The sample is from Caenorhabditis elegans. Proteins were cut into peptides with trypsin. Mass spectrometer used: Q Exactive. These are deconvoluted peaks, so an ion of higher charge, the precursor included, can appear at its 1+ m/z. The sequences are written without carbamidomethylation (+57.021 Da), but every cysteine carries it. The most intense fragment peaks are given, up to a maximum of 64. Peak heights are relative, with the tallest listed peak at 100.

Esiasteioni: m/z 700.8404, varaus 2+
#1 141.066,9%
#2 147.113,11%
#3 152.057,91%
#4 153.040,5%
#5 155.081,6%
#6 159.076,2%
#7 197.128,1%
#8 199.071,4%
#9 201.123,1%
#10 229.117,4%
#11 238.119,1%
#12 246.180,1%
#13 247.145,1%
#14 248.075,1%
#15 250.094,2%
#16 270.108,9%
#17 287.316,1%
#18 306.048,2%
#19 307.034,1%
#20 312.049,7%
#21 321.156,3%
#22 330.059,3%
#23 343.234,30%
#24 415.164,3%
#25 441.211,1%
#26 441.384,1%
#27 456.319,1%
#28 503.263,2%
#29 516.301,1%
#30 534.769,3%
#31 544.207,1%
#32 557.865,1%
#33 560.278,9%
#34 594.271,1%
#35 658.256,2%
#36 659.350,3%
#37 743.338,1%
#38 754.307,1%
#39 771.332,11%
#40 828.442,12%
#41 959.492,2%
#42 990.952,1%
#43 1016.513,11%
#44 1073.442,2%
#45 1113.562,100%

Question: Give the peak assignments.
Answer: 147.113 y1 +K, 246.180 y2 +V, 343.234 y3 +P, 456.319 y4 +I, 828.442 y7 +EEN, 959.492 y8 +M, 1016.513 y9 +G, 1113.562 y10 +P, 159.076 b2 +AS, 141.066 b2-H2O, 270.108 b3-H2O, 155.081 internal-PG, 197.128 internal-PV, 415.164 internal-EPGM, 544.207 internal-PGMEE

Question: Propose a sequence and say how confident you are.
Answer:
1. ASEPGMEENIPVK (99%)

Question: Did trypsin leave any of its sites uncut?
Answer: None were missed.

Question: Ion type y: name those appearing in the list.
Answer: y1, y2, y3, y4, y7, y8, y9 and y10.

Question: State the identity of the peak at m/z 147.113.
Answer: Peak at m/z 147.113, assigned y1: the last residue (K), charge 1+.

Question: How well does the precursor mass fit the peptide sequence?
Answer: The theoretical m/z is 700.8399, which gives an error of +0.7 ppm.